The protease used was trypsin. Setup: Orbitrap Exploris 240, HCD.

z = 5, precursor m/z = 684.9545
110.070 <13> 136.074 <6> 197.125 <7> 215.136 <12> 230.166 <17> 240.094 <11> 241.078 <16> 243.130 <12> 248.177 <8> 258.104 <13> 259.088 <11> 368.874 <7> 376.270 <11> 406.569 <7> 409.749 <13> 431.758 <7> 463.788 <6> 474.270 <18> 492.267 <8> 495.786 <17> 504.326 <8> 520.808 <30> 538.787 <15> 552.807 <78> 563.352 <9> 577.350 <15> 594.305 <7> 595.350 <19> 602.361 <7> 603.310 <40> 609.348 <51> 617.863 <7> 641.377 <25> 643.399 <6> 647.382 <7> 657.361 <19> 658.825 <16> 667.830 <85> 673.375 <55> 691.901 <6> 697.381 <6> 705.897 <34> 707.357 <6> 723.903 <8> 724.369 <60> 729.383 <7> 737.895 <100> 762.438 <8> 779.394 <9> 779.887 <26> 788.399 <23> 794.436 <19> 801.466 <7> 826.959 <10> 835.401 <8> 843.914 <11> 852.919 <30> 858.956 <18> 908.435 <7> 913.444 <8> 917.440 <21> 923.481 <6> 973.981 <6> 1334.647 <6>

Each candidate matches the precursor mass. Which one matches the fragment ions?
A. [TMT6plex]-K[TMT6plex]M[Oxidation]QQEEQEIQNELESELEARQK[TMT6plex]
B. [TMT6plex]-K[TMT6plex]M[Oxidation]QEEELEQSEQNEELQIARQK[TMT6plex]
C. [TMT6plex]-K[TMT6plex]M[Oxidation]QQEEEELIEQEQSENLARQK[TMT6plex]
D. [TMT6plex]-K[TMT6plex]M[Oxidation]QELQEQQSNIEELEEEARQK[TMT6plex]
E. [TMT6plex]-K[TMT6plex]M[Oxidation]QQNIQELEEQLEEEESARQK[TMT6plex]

Candidate E.

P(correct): 99%
Annotation:
376.270 y_1
504.326 y_2
409.749 y_5 2+
474.270 y_6 2+
538.787 y_7 2+
603.310 y_8 2+
1334.647 y_9
667.830 y_9 2+
724.369 y_10 2+
788.399 y_11 2+
852.919 y_12 2+
917.440 y_13 2+
973.981 y_14 2+
431.758 b_3 2+
495.786 b_4 2+
552.807 b_5 2+
609.348 b_6 2+
673.375 b_7 2+
737.895 b_8 2+
794.436 b_9 2+
858.956 b_10 2+
923.481 b_11 2+
643.399 y_3-NH3
801.466 y_5-NH3
594.305 y_8-H2O 2+
658.825 y_9-H2O 2+
779.394 y_11-H2O 2+
779.887 y_11-NH3 2+
843.914 y_12-H2O 2+
908.435 y_13-H2O 2+
729.383 b_8-NH3 2+
215.136 internal-EL-CO
240.094 internal-QE-H2O
241.078 internal-EE-H2O
243.130 internal-EL
258.104 internal-QE
259.088 internal-EE
230.166 whole tag